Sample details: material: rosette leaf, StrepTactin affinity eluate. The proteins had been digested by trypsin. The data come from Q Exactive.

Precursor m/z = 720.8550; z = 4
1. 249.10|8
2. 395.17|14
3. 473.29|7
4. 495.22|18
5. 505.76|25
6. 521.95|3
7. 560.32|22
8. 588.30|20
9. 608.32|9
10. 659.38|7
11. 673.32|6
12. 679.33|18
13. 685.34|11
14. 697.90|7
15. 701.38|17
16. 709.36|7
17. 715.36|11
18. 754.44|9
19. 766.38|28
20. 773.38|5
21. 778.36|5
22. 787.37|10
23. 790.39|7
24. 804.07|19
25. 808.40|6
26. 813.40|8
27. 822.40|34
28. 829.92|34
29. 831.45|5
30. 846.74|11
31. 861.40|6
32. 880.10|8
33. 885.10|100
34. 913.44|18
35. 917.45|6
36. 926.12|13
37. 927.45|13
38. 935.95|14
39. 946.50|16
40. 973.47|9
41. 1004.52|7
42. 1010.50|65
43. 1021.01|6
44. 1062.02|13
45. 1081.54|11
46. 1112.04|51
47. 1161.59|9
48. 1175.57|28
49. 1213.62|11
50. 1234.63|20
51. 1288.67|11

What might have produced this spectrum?
NLDESVTDDKLREHFAPFGTITSC(+57.02)K (confidence 99%)

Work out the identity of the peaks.
495.22 is y4; 608.32 is y5; 709.36 is y6; 766.38 is y7; 913.44 is y8; 1010.50 is y9; 505.76 is y9++; 1081.54 is y10; 946.50 is y16++; 1112.04 is y19++; 1161.59 is y20++; 846.74 is y22+++; 885.10 is y23+++; 935.95 is b16++; 685.34 is b12-NH3++; 927.45 is b16-NH3++